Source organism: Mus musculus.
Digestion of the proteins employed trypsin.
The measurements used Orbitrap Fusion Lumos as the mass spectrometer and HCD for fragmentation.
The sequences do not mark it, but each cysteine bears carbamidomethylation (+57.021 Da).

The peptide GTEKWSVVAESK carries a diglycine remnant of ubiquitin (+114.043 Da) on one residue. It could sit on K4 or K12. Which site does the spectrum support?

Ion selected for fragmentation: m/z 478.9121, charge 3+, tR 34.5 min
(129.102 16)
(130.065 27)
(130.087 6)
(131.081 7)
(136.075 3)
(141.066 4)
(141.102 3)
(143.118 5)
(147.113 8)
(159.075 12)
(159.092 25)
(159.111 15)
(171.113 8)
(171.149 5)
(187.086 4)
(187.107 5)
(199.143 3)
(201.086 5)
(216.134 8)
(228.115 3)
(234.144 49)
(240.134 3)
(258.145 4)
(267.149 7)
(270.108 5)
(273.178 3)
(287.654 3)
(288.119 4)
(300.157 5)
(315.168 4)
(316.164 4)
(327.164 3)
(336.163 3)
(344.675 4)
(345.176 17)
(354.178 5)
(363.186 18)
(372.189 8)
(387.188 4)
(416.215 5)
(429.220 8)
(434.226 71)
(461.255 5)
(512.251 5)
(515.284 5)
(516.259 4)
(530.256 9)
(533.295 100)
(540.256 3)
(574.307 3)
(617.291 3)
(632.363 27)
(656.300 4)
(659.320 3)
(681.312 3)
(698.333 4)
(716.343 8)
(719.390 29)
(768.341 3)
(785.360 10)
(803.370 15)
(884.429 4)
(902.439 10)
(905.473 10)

K4 accounts for y(2)+ at 234.144, y(4)+ at 434.226 and y(5)+ at 533.295, which K12 cannot do. The site turns out to be K4: GTEK[GG]WSVVAESK.

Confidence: very high
Interpreted peaks:
- 147.113: y(1)+
- 234.144: y(2)+
- 363.186: y(3)+
- 434.226: y(4)+
- 533.295: y(5)+
- 267.149: y(5)++
- 632.363: y(6)+
- 719.390: y(7)+
- 905.473: y(8)+
- 574.307: y(9)++
- 159.075: b(2)+
- 288.119: b(3)+
- 530.256: b(4)+
- 716.343: b(5)+
- 803.370: b(6)+
- 902.439: b(7)+
- 129.102: y(1)-H2O+
- 130.087: y(1)-NH3+
- 216.134: y(2)-H2O+
- 345.176: y(3)-H2O+
- 416.215: y(4)-H2O+
- 515.284: y(5)-H2O+
- 516.259: y(5)-NH3+
- 258.145: y(5)-H2O++
- 141.066: b(2)-H2O+
- 270.108: b(3)-H2O+
- 512.251: b(4)-H2O+
- 698.333: b(5)-H2O+
- 785.360: b(6)-H2O+
- 884.429: b(7)-H2O+
- 131.081: a(2)+
- 143.118: internal-VA-CO
- 159.111: internal-SV-CO
- 171.113: internal-VA
- 171.149: internal-VV-CO
- 187.107: internal-SV
- 199.143: internal-VV
- 201.086: internal-AE
- 300.157: internal-VAE
- 354.178: internal-EK[GG]-H2O
- 372.189: internal-EK[GG]
- 387.188: internal-VAES
- 429.220: internal-K[GG]W
- 159.092: imm(W)